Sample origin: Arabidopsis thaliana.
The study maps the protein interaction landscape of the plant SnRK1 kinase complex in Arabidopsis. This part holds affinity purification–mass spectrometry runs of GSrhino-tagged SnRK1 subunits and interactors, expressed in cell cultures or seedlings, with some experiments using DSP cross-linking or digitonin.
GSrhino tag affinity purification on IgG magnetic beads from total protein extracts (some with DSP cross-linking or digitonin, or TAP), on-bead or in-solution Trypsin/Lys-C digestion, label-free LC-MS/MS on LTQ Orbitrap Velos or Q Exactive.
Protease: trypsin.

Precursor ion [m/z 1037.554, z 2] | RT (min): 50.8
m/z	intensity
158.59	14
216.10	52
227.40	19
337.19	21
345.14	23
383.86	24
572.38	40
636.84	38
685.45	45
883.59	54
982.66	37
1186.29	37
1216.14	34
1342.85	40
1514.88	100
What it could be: {"SQDSAAGDGTTTVVVIAGALLK": "90%"}
Modified residues: none | Theoretical neutral mass: 2073.0954 Da | Bonds covered: 7 of 21 | Residues the ladder does not order: S1-Q2, D3-A6, G7-D8, G9-T12, A17-K22
Assigned peaks: b2 = 216.10, int. DSAA = 345.14, y6 = 572.38, y7 = 685.45, y9 = 883.59, y10 = 982.66, y14 = 1342.85, y16 = 1514.88